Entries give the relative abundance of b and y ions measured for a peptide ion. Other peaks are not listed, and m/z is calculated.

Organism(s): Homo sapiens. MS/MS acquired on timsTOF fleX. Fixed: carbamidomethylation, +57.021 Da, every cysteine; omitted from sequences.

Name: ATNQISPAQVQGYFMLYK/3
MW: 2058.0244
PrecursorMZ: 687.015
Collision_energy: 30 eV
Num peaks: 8
701.369 25 y5+
722.868 95 y12++
864.432 100 y6+
911.458 31 b9+
921.454 26 y7+
1010.527 45 b10+
1049.512 62 y8+
1148.581 17 y9+

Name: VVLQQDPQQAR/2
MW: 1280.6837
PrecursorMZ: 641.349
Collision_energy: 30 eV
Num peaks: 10
440.287 34 b4+
599.326 100 y5+
683.372 18 b6+
714.353 61 y6+
842.411 39 y7+
908.484 14 b8+
970.470 51 y8+
1036.542 15 b9+
1083.554 31 y9+
1107.579 14 b10+

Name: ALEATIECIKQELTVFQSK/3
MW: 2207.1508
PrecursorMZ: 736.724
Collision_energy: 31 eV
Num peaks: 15
314.171 81 b3+
486.256 66 b5+
509.272 46 y4+
599.340 56 b6+
604.338 79 y10++
608.340 42 y5+
709.388 37 y6+
740.895 100 y12++
750.392 96 b13++
805.416 58 y13++
822.472 61 y7+
861.958 57 y14++
912.482 88 y15++
948.001 64 y16++
1012.522 88 y17++

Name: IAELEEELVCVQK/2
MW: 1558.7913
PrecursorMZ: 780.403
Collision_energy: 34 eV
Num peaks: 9
275.171 100 y2+
427.255 79 b4+
534.270 48 y4+
633.339 11 y5+
746.423 54 y6+
814.383 49 b7+
875.466 66 y7+
927.467 25 b8+
1133.551 29 y9+

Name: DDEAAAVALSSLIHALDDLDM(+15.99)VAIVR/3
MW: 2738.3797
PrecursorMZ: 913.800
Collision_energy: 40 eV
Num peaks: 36
231.061 35 b2+
274.187 18 y2+
360.104 16 b3+
431.141 60 b4+
458.309 29 y4+
502.178 25 b5+
524.279 31 y9++
557.377 39 y5+
573.215 100 b6+
672.284 97 b7+
704.412 30 y6+
732.870 19 b15++
742.382 67 y13++
743.321 26 b8+
789.412 23 b16++
798.924 32 y14++
819.439 13 y7+
846.926 40 b17++
855.466 34 y15++
856.405 32 b9+
898.982 59 y16++
932.523 28 y8+
942.498 66 y17++
943.437 21 b10+
999.040 33 y18++
1034.559 61 y19++
1047.550 4 y9+
1084.093 58 y20++
1119.612 62 y21++
1155.130 58 y22++
1162.577 22 y10+
1190.649 30 y23++
1233.607 19 b24++
1255.170 19 y24++
1275.661 14 y11+
1346.698 12 y12+

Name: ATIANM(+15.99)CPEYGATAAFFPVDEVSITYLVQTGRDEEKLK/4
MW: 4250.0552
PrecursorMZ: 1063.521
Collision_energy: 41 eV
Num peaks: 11
618.292 30 b6+
778.322 38 b7+
1004.418 62 b9+
1054.565 29 y18++
1112.079 71 y19++
1210.139 100 y21++
1224.502 49 b11+
1283.674 29 y22++
1357.208 82 y23++
1392.726 72 y24++
1396.587 47 b13+

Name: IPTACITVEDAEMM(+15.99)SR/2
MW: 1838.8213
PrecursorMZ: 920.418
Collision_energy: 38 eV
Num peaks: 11
540.227 74 y4+
543.260 86 b5+
656.344 88 b6+
669.269 36 y5+
757.391 86 b7+
855.333 38 y7+
984.376 33 y8+
1083.445 95 y9+
1184.492 55 y10+
1297.576 100 y11+
1528.644 45 y13+

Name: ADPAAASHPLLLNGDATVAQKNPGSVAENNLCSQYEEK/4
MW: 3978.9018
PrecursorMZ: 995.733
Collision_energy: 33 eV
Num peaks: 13
742.820 73 y12++
783.352 49 y6+
857.942 100 b18++
893.460 60 b19++
912.907 60 y16++
943.383 24 y7+
957.489 51 b20++
1056.467 26 y8+
1078.558 53 b22++
1098.005 48 y19++
1133.524 59 y20++
1170.510 49 y9+
1348.686 53 b28++

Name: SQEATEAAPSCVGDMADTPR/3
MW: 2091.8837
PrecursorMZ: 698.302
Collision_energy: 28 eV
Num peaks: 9
488.246 87 y4+
559.283 19 y5+
653.282 100 y12++
688.800 89 y13++
690.324 31 y6+
717.305 84 b7+
788.342 19 b8+
805.351 63 y7+
862.372 16 y8+